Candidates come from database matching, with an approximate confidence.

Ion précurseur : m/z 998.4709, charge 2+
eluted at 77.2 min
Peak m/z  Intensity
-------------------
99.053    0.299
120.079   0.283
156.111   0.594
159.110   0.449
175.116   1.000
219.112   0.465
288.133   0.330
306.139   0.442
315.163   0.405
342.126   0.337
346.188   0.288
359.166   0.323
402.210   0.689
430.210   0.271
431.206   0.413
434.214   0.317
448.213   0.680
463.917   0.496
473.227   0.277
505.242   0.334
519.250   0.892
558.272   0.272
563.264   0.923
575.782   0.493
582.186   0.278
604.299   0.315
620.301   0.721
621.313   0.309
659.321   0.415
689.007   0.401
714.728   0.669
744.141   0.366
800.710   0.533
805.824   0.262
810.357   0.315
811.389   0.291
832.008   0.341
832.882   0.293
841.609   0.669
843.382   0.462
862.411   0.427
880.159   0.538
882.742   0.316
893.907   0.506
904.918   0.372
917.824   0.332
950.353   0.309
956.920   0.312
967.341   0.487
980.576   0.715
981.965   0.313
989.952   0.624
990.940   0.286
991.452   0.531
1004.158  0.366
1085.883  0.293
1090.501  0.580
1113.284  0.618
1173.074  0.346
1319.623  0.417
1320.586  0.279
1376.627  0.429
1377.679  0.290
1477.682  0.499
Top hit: SAFAAATGQTVEDALEMQR, probability 0.90
Formula: C83H134N24O31S; Calculated mass: 1994.9368 Da; Precursor mass error: -4.8 ppm; Bonds covered: 12 of 18; Neutral mass: 1994.927 Da; Termini: one end was not made by the enzyme
Fragment annotation:
120.079  imm(F)
175.116  y1
288.133  b3-H2O
306.139  b3
315.163  int. AAAT
359.166  b4-H2O
430.210  b5-H2O
434.214  y3
448.213  b5
519.250  b6
563.264  y4
620.301  b7
659.321  b8-H2O
862.411  y7
989.952  precursor-NH3²⁺
991.452  y8
1090.501  y9
1319.623  y11
1320.586  b14
1376.627  y12
1477.682  y13

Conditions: Biological source: Haloferax mediterranei ATCC 33500. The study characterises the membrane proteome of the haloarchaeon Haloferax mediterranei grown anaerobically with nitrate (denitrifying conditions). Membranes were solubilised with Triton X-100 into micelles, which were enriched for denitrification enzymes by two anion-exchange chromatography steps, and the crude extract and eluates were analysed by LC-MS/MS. Recorded for this sample: strain: R-4 (ATCC 33500); material: membrane fraction (detergent micelles); genotype: wild type; treatment: anaerobic with 50 mM nitrate (denitrifying); time: 6 days anaerobic incubation; medium: 20% salt water with 0.5% yeast extract; extract: Triton X-100 solubilised membrane proteins; method: reversed-phase peptide LC, positive ESI QTOF, Auto MS/MS. Proteins were proteolysed with trypsin. For these spectra the fragmentation method was CID.